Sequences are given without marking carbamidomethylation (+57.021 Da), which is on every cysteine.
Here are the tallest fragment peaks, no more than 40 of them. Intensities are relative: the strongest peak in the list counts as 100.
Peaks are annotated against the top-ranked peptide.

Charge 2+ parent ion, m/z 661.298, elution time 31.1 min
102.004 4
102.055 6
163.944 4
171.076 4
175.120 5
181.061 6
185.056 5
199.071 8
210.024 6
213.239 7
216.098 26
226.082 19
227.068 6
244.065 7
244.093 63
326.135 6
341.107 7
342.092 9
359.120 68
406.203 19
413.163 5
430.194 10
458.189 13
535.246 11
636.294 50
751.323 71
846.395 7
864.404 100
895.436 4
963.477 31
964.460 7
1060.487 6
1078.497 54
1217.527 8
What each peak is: y1 +R = 175.120 | y4 +SSG = 406.203 | y5 +E = 535.246 | y6 +T = 636.294 | y7 +D = 751.323 | y8 +L = 864.404 | y9 +V = 963.477 | y10 +D = 1078.497 | b2 +NE = 244.093 | b3 +D = 359.120 | b4 +V = 458.189 | y8-H2O = 846.395 | y10-H2O = 1060.487 | b2-H2O = 226.082 | b2-NH3 = 227.068 | b3-H2O = 341.107 | b3-NH3 = 342.092 | a2 = 216.098 | a4 = 430.194 | E immonium = 102.055
Best candidate: NEDVLDTESSGR, 99%
Modifications: none; Elemental formula: C51H84N16O25; Theoretical neutral mass: 1320.5794 Da; Cleavages seen: 8 of 11; Organism: Rattus norvegicus

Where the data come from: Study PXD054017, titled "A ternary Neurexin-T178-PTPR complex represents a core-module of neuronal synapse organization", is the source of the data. The study covers Mus musculus and Rattus norvegicus. Experimental condition: genotype: T178B knockdown (shRNA); treatment: affinity purification with anti-PTPRS; method: Q Exactive HF-X, HCD top25. The proteins underwent trypsin digestion.